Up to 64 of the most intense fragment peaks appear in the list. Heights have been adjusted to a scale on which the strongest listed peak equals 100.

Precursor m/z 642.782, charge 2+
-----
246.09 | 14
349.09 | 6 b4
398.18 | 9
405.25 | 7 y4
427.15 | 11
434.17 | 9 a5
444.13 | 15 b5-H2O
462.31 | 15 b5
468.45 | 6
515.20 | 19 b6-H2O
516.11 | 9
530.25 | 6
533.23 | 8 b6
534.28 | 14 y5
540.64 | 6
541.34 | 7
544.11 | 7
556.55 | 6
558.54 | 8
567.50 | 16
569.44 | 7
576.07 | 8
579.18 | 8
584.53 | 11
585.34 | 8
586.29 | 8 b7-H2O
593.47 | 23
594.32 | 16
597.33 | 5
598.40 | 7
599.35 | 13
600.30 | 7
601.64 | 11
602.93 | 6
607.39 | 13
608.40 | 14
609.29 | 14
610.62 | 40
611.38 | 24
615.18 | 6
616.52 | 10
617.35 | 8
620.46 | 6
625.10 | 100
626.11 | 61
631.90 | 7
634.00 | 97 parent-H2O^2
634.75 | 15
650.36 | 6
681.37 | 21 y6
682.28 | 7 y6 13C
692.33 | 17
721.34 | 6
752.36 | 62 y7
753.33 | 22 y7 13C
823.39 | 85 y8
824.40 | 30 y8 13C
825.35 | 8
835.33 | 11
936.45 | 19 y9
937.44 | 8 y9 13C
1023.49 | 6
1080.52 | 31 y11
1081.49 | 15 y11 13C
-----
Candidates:
#1 GM(+15.99)GSIAAM(+15.99)ENGSK (confidence 80%)
#2 GM(+15.99)GSLAAM(+15.99)ENGSK (confidence 15%)
The I/L forms fit the peaks equally well.
Precursor neutral mass: 1283.549 Da

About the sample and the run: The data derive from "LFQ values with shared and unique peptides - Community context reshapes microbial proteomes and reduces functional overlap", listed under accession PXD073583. Sample conditions: medium: YCFA medium. Digest: trypsin. Method used for fragmentation: CID. Expect fragment mass errors of up to 0.5 m/z.